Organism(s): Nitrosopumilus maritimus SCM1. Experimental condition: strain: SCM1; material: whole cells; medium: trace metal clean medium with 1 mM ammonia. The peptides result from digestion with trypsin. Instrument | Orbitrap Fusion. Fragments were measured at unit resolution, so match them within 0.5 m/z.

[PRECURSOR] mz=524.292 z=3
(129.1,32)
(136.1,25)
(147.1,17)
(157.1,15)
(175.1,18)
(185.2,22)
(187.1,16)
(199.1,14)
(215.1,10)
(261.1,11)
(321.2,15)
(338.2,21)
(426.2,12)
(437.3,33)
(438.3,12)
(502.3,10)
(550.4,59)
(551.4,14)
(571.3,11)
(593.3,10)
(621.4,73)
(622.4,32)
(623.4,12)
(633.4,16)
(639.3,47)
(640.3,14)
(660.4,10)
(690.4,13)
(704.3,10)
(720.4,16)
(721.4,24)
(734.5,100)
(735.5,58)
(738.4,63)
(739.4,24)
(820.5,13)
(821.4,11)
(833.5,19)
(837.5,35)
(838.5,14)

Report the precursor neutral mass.
The expression (m/z − 1.00728) × 3 evaluates to 1569.854 Da.

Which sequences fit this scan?
NPTPDNVVLALVYR [0.99]

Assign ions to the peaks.
136.1 is immonium Y, 157.1 is y1-H2O or b3 2+, 175.1 is y1, 321.2 is y2-NH3, 338.2 is y2, 437.3 is y3, 438.3 is y3 iso1, 502.3 is b10-H2O 2+, 550.4 is y4, 551.4 is y4 iso1, 621.4 is y5, 622.4 is y5 iso1, 639.3 is b6, 640.3 is b6 iso1, 721.4 is b7-NH3, 734.5 is y6, 735.5 is y6 iso1, 738.4 is b7, 739.4 is b7 iso1, 820.5 is b8-NH3, 833.5 is y7, 837.5 is b8, 838.5 is b8 iso1

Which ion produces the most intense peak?
m/z 734.5 represents y6, namely the last 6 residues (LALVYR), charge 1+.